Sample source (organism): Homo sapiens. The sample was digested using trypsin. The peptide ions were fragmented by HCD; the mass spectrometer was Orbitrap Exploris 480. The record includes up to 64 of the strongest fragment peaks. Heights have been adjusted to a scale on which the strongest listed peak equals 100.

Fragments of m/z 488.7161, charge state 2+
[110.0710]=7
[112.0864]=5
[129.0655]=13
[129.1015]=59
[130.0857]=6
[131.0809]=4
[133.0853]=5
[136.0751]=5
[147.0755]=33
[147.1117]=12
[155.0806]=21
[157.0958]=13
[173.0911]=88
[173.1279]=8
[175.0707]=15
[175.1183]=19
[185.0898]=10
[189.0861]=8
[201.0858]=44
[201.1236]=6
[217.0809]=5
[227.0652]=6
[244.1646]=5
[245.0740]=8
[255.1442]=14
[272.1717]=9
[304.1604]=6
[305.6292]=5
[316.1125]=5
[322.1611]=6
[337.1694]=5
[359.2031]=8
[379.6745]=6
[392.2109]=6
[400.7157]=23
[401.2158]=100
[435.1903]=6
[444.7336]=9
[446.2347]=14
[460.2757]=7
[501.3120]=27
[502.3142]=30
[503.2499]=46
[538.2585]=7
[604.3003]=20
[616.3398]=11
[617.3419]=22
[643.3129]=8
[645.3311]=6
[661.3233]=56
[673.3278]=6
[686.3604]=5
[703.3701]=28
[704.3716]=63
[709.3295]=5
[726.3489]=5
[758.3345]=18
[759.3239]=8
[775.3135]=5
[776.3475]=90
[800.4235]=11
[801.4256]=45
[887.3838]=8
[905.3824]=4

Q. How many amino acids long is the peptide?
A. The peptide has 10 residues.

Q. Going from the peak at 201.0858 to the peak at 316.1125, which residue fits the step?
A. A residue mass of 115.0269, that of asparagine (N) with deamidation, matches the observed gap of 115.0267.

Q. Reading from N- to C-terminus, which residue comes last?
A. Arginine, symbol R.

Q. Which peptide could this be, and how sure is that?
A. AEN(+0.98)GTGSSPR
Confidence in the match: confident, 99%
Could also be: none close

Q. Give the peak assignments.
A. 112.0864 is Imm-R-NH3; 147.0755 is SS-CO internal; 157.0958 is SP-CO internal; 173.0911 is a(2)+; 175.0707 is SS internal; 175.1183 is y(1)+; 185.0898 is SP internal; 201.0858 is b(2)+; 217.0809 is EN(+0.98)-CO internal; 227.0652 is EN(+0.98)-H2O internal; 245.0740 is EN(+0.98) internal; 255.1442 is y(2)-NH3+; 272.1717 is y(2)+; 316.1125 is b(3)+; 322.1611 is y(7)-H2O++; 359.2031 is y(3)+; 379.6745 is y(8)-H2O++; 446.2347 is y(4)+; 503.2499 is y(5)+; 604.3003 is y(6)+; 643.3129 is y(7)-H2O+; 661.3233 is y(7)+; 758.3345 is y(8)-H2O+; 759.3239 is y(8)-NH3+; 776.3475 is y(8)+; 887.3838 is y(9)-H2O+; 905.3824 is y(9)+

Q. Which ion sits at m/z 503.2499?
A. Peak at m/z 503.2499, assigned y(5)+: the last 5 residues (GSSPR), charge 1+.

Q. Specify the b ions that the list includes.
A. b2 and b3.